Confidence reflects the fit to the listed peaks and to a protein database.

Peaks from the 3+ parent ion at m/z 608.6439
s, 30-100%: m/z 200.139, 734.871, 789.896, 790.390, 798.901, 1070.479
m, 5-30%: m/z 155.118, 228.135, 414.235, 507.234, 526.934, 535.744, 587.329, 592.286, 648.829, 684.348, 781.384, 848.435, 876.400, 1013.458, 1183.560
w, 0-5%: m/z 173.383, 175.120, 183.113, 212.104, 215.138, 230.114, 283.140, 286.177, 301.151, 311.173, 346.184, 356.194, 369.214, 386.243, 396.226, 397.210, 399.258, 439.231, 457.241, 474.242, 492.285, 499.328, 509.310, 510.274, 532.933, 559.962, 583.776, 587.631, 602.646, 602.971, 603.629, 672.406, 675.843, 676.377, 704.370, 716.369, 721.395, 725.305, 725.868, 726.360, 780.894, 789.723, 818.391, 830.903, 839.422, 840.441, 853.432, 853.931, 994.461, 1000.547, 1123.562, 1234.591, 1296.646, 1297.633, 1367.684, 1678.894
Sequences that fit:
1) [+57.0215]-AVQTALIGHC[+57.0215]ELQGNR, 65%
Observed mass: 1822.910 Da
Identified fragments:
y1: 175.12
a2: 200.14
internal QT-H2O: 212.10
b2: 228.14
internal QT: 230.11
internal QTA-H2O: 283.14
internal TAL: 286.18
internal QTA: 301.15
y3: 346.18
b3: 356.19
internal TALI: 399.26
internal QTAL: 414.24
b4-H2O: 439.23
b4: 457.24
y4: 474.24
y8²⁺: 507.23
y14³⁺: 532.93
y9²⁺: 535.74
y10-NH3²⁺: 583.78
y5: 587.33
y10²⁺: 592.29
parent-H2O³⁺: 602.65
parent-NH3³⁺: 602.97
y11²⁺: 648.83
b12²⁺: 675.84
y12²⁺: 684.35
y6: 716.37
y13-H2O²⁺: 725.87
y13-NH3²⁺: 726.36
y13²⁺: 734.87
y14-H2O²⁺: 789.90
y14-NH3²⁺: 790.39
y14²⁺: 798.90
y15-H2O²⁺: 839.42
y15²⁺: 848.44
y7: 876.40
y8: 1013.46
y9: 1070.48
y10: 1183.56
y11: 1296.65
y12: 1367.68

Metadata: Sampled organism(s): Ferrimicrobium acidiphilum DSM 19497. Recorded for this sample: strain: DSM 19497; material: cells. enzyme=trypsin. Spectra were recorded on Orbitrap Fusion using HCD fragmentation.